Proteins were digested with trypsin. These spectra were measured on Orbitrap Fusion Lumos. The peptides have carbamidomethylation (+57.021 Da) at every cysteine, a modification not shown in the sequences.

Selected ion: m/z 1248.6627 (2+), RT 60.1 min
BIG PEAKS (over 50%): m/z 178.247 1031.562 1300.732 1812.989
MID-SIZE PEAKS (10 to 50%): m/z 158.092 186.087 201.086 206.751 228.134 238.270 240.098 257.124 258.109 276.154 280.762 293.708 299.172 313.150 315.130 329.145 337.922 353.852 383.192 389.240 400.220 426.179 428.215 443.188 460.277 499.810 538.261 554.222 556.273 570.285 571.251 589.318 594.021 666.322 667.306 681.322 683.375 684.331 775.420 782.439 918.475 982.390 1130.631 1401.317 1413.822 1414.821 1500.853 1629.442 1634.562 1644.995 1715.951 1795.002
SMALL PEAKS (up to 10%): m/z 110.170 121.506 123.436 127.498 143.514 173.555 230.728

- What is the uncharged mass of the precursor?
  From (m/z − 1.00728) × 2 we get 2495.311 Da.

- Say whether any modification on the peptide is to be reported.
  Yep: methylation on E16.

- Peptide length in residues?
  Peptide length = 23 residues.

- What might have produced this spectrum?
  1. INAEQQPSQSLGIVLE(+14.02)SVEALEK (confidence 0.90)

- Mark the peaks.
  y17 1812.989 | y12 1300.732 | y9 1031.562 | y10 1130.631 | y7 775.420 | y14 1500.853 | b2 228.134 | y5 589.318 | b6 684.331 | y8 918.475 | int. EQ-H2O 240.098 | y4 460.277 | b3 299.172 | b4 428.215 | int. QQ 257.124 | int. AEQ 329.145 | int. QPS 313.150 | int. NAEQ 443.188 | y13 iso1 1414.821 | b5-H2O 538.261 | y13 1413.822 | int. NA 186.087 | int. NAE 315.130 | b6-H2O 666.322 | b5 556.273 | a4 400.220 | b6-NH3 667.306 | y16 1715.951 | int. PSQSLG 570.285 | y2 276.154 | int. AE 201.086 | y3 389.240 | int. EQ 258.109 | int. NA-CO 158.092

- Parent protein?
  NigD-like protein (CLI71_01960, A0A2A6EI23), residues 142 to 164 (other genes whose proteins hold it: 11).

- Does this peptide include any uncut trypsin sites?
  None.

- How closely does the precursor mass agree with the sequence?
  Calculated m/z 1248.6632 implies an error of -0.4 ppm.

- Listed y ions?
  y2, y3, y4, y5, y7, y8, y9, y10, y12, y13, y14, y16 and y17.